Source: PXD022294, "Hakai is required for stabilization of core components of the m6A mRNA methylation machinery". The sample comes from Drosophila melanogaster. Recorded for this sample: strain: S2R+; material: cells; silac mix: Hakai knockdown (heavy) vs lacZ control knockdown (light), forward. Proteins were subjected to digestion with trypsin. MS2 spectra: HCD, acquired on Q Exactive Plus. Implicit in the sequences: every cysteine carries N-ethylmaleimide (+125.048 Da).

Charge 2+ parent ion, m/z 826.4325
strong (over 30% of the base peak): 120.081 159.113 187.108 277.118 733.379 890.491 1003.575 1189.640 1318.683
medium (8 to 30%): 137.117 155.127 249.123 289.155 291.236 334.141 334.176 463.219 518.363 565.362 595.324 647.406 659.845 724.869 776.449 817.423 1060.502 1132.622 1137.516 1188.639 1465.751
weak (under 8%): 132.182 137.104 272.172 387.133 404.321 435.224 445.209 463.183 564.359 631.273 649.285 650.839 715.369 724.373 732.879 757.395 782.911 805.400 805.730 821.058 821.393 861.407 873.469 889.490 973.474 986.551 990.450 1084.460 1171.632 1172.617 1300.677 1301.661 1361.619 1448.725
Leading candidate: SVFEGELNEENLK[Label:13C(6)15N(2)]K[Label:13C(6)15N(2)] (99%)
Modified residues: a heavy SILAC label on K13 and a heavy SILAC label on K14
Formula: C59[13C]12H114N14[15N]4O26
Explained intensity: 86%
Cleavages seen: 13 of 13
From protein: Protein disulfide-isomerase (Pdi, P54399)
Organism: Drosophila melanogaster
Order not shown by the fragments: none
Marked peaks: Imm-F = 120.08, y1-18 = 137.12, y1 = 155.13, a2 = 159.11, b2 = 187.11, internal-FE-28 = 249.12, internal-FE = 277.12, y2 = 291.24, internal-FEG = 334.14, b3 = 334.18, y3 = 404.32, a4 = 435.22, b4-18 = 445.21, internal-FEGE = 463.18, b4 = 463.22, y4 = 518.36, y10^2+ = 595.32, b6-18 = 631.27, y5 = 647.41, b6 = 649.29, y11-18^2+ = 650.84, y11^2+ = 659.85, y12-18^2+ = 724.37, y12-17^2+ = 724.87, y12^2+ = 733.38, y6 = 776.45, y13^2+ = 782.91, precursor-18^2+ = 817.42, y7-17 = 873.47, y7 = 890.49, y8-17 = 986.55, y8 = 1003.58, y9 = 1132.62, y10-18 = 1171.63, y10-17 = 1172.62, y10 = 1189.64, y11-18 = 1300.68, y11-17 = 1301.66, y11 = 1318.68, b12 = 1361.62, y12-17 = 1448.73, y12 = 1465.75